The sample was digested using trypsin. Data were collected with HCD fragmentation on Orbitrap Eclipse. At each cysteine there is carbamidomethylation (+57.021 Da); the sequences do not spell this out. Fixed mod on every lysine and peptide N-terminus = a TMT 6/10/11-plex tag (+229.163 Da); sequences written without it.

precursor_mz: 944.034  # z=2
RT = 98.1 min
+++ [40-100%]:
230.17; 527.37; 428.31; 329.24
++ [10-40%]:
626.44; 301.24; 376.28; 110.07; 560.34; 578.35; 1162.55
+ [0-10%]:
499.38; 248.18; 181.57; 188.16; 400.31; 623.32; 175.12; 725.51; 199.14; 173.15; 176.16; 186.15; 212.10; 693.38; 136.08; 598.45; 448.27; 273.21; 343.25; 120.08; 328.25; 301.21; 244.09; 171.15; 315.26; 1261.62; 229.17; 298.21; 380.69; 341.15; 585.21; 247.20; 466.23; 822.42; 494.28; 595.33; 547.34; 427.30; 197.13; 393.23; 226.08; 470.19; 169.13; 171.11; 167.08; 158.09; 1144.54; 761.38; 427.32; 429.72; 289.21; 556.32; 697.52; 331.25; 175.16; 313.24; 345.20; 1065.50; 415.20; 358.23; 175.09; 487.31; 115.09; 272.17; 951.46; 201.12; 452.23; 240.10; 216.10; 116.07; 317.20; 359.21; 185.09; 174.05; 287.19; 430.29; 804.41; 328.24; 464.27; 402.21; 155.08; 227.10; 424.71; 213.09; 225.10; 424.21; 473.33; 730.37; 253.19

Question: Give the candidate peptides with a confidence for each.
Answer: VVVVVPNEEDW[+15.9949]K (probable, 90%)

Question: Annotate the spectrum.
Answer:
ion	m/z
cleaved tag	230.17
b3	527.37
b2	428.31
b1	329.24
b4	626.44
a1	301.24
y1	376.28
y2-H2O	560.34
y2	578.35
y7	1162.55
a3	499.38
a2	400.31
b5	725.51
internal-VV	199.14
internal-PN	212.10
y3	693.38
a4	598.45
internal-NE	244.09
internal-VV-CO	171.15
y8	1261.62
internal-VVV	298.21
internal-PNE	341.15
internal-PNEED	585.21
y4	822.42
internal-VP	197.13
internal-NE-H2O	226.08
internal-PNEE	470.19
internal-VP-CO	169.13
y7-H2O	1144.54
a5	697.52
y6	1065.50
y5	951.46
internal-NE-CO	216.10
y4-H2O	804.41

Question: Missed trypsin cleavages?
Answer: No missed cleavages.

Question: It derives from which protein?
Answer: Heterogeneous nuclear ribonucleoprotein U-like protein 2 (Hnrnpul2, Q00PI9), residues 557 to 568.

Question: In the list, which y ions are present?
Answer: y1, y2, y3, y4, y5, y6, y7 and y8.

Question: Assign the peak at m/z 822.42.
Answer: m/z 822.42 = y4; the last 4 residues (EDWK), charge 1+.